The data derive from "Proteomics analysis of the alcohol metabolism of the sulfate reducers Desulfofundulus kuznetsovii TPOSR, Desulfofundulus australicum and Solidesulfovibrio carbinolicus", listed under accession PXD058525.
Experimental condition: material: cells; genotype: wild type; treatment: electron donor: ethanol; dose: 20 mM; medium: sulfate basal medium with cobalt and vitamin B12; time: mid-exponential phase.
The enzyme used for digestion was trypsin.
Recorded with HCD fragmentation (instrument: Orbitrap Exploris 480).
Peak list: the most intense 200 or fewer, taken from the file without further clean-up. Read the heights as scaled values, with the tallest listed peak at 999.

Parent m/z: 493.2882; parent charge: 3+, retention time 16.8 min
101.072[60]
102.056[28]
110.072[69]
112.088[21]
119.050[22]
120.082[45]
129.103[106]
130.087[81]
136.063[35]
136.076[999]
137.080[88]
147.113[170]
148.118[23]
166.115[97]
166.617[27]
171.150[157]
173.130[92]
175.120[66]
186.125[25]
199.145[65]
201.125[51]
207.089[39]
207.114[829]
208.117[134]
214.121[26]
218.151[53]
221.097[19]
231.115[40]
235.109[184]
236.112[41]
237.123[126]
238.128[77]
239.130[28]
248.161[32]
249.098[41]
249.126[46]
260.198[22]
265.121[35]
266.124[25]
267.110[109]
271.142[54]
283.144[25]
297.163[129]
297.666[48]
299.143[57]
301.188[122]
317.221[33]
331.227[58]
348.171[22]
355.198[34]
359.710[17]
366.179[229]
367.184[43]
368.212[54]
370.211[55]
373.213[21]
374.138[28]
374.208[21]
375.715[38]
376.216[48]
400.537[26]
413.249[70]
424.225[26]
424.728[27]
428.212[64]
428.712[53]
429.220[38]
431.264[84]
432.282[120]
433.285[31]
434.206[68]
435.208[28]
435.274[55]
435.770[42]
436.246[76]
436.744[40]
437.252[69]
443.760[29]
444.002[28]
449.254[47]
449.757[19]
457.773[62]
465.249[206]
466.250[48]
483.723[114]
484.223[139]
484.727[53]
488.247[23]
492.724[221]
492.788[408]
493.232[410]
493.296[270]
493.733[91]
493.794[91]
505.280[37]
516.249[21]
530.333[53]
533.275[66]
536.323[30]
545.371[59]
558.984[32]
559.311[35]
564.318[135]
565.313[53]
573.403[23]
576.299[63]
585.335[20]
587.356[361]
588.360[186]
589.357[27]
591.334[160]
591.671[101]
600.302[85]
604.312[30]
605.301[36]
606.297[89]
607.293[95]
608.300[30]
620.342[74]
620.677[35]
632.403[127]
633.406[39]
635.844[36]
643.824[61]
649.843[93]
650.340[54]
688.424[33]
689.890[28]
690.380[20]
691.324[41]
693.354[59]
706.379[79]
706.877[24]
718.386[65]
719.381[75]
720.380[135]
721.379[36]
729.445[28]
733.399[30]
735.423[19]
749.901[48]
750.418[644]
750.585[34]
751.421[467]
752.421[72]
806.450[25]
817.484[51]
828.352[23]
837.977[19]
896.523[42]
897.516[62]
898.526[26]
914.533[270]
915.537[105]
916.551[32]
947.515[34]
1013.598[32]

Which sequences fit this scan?
VVEHVPGQSITAIK (prob. 0.98)

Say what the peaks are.
914.533 is y9, 366.179 is internal-VEH, 465.249 is b4, 147.113 is y1, 171.150 is a2, 564.318 is b5, 632.403 is y6, 432.282 is y4, 129.103 is y1-18, 915.537 is y9 isotope, 130.087 is y1-17, 110.072 is immonium H, 437.252 is a4, 199.145 is b2, 718.386 is b7, 457.773 is y9^2+, 897.516 is y9-17, 101.072 is immonium Q, 545.371 is y5, 565.313 is b11-18^2+, 817.484 is y8, 466.250 is b4 isotope, 449.254 is y9-17^2+, 367.184 is internal-VEH isotope, 896.523 is y9-18, 633.406 is y6 isotope, 1013.598 is y10, 433.285 is y4 isotope, 536.323 is a5, 689.890 is y13^2+, 102.056 is immonium E, 898.526 is y9-17 isotope, 148.118 is y1 isotope, 260.198 is y2, 348.171 is internal-VEH-18, 373.213 is internal-SITA, 449.757 is y9-17^2+ isotope